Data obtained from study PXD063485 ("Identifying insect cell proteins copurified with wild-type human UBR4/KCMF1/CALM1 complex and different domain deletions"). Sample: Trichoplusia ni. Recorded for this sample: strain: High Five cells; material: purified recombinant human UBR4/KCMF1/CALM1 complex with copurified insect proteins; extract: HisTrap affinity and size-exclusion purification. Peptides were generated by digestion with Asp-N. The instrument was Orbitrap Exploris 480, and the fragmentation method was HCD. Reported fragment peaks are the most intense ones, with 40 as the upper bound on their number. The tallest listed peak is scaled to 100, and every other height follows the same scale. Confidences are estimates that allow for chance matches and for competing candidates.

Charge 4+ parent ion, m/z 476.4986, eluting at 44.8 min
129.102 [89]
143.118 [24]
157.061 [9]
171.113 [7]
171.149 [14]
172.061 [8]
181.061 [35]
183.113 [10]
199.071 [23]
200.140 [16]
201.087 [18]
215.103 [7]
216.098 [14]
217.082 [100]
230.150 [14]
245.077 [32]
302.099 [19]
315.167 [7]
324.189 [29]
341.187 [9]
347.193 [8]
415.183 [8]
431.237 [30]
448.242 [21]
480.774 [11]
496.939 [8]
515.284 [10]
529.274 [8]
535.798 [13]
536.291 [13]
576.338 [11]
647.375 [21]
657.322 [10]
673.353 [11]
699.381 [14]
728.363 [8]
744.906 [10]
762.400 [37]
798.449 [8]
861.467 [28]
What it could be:
#1 DEGIKNASQVVDAKTKEA, high
Mods: none
Formula: C79H135N23O31
Calculated monoisotopic mass: 1901.9694 Da
Precursor mass error: -2.2 ppm
Organism: Trichoplusia ni
Observed mass: 1901.965 Da
Residues whose order the peaks leave open: D1-E2, K5-N6, S8-Q9, K16-A18
Peak identities:
| m/z | ion |
|---|---|
| 143.118 | internal-GI-CO |
| 171.113 | internal-GI |
| 200.140 | internal-AK |
| 201.087 | y2-H2O |
| 215.103 | internal-VD |
| 216.098 | internal-SQ |
| 217.082 | a2 |
| 230.150 | internal-KT |
| 245.077 | b2 |
| 302.099 | b3 |
| 315.167 | internal-SQV |
| 324.189 | y6(2+) |
| 347.193 | y3 |
| 415.183 | b4 |
| 431.237 | y8(2+) |
| 448.242 | y4 |
| 480.774 | y9(2+) |
| 496.939 | y14(3+) |
| 535.798 | y10-H2O(2+) |
| 536.291 | y10-NH3(2+) |
| 576.338 | y5 |
| 647.375 | y6 |
| 657.322 | b6 |
| 728.363 | b7 |
| 744.906 | y14(2+) |
| 762.400 | y7 |
| 861.467 | y8 |